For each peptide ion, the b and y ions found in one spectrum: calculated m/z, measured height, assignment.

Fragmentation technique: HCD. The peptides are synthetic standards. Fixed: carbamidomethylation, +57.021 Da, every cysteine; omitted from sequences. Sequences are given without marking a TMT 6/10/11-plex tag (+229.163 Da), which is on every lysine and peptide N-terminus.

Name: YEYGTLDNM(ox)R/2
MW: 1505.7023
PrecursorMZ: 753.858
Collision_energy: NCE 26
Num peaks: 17
175.119 18 y1
322.154 2 y2
393.234 24 b1
436.197 73 y3
522.276 39 b2
551.224 4 y4
685.339 16 b3
742.361 9 b4
765.356 2 y6
822.377 7 y7
843.409 14 b5
956.493 16 b6
985.441 14 y8
1071.520 100 b7
1114.483 11 y9
1185.562 11 b8
1332.598 6 b9

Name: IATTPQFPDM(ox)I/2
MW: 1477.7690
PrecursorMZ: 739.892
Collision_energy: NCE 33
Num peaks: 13
132.102 1 y1
279.137 33 y2
343.254 12 b1
394.164 10 y3
414.291 15 b2
491.217 100 y4
515.339 19 b3
616.387 89 b4
638.285 23 y5
841.498 84 b6
863.397 4 y7
988.567 81 b7
1200.646 4 b9

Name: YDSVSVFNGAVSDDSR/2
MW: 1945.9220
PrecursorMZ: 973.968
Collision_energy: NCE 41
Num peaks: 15
175.119 25 y1
262.151 100 y2
377.178 27 y3
393.234 7 b1
508.260 41 b2
579.237 4 y5
595.292 18 b3
694.361 18 b4
781.393 36 b5
806.364 4 y8
880.461 14 b6
1027.530 6 b7
1067.475 5 y10
1253.576 5 y12
1439.676 12 y14